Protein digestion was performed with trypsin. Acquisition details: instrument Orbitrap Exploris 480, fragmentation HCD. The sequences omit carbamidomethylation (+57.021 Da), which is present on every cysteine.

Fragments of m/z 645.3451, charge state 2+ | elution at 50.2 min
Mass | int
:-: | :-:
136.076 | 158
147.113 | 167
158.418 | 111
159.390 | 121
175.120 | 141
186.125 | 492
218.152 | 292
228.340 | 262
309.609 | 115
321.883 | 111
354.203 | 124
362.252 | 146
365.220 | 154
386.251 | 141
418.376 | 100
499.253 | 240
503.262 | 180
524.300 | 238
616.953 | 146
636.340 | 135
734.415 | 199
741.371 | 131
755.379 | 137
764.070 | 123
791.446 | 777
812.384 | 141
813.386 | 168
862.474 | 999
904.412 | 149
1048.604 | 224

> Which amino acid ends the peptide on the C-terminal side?
K (lysine).

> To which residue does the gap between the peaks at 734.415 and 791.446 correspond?
The spacing comes out at 57.031. That corresponds to glycine (G), residue mass 57.021.

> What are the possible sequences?
(ac)-AEGKAGGAAGLFAK, 99%

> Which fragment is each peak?
m/z 147.11: y1
m/z 186.13: internal GK
m/z 218.15: y2
m/z 365.22: y3
m/z 499.25: b5
m/z 524.30: y12²⁺
m/z 636.34: parent-H2O²⁺
m/z 734.42: y8
m/z 755.38: b9
m/z 791.45: y9
m/z 812.38: b10
m/z 862.47: y10

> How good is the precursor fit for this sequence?
Calculated m/z: 645.3461; error: -1.5 ppm.